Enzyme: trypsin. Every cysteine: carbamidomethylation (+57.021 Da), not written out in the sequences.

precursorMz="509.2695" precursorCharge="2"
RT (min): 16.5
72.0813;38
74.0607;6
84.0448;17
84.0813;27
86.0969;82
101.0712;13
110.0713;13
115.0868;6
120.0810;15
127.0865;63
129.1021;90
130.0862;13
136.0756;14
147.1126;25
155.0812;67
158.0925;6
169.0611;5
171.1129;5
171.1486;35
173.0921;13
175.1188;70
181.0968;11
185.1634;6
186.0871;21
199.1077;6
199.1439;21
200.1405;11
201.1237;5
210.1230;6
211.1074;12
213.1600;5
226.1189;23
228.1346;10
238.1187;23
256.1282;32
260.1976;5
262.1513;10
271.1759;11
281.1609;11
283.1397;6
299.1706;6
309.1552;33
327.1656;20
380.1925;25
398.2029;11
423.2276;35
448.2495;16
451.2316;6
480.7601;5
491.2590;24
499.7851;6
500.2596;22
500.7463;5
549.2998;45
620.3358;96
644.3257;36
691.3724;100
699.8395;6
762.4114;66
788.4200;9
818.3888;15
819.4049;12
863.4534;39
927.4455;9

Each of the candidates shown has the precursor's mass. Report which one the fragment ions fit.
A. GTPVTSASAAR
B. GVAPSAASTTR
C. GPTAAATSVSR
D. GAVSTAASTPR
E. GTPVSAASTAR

GPTAAATSVSR, candidate C. Counting the matched b and y ions gives 4 for A, 3 for B, 13 for C, 3 for D and 4 for E.

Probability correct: 0.99
Labelled peaks: 72.0813 (imm V); 74.0607 (imm T); 127.0865 (a2); 155.0812 (b2); 158.0925 (y1-17); 171.1129 (PT-28 internal); 173.0921 (TA internal); 175.1188 (y1); 181.0968 (PT-18 internal); 199.1077 (PT internal); 228.1346 (a3); 238.1187 (b3-18); 256.1282 (b3); 262.1513 (y2); 299.1706 (a4); 309.1552 (b4-18); 327.1656 (b4); 380.1925 (b5-18); 398.2029 (b5); 423.2276 (y9-18^2); 448.2495 (y4); 451.2316 (b6-18); 480.7601 (y10^2); 500.2596 (prec-18^2); 549.2998 (y5); 620.3358 (y6); 691.3724 (y7); 762.4114 (y8); 863.4534 (y9)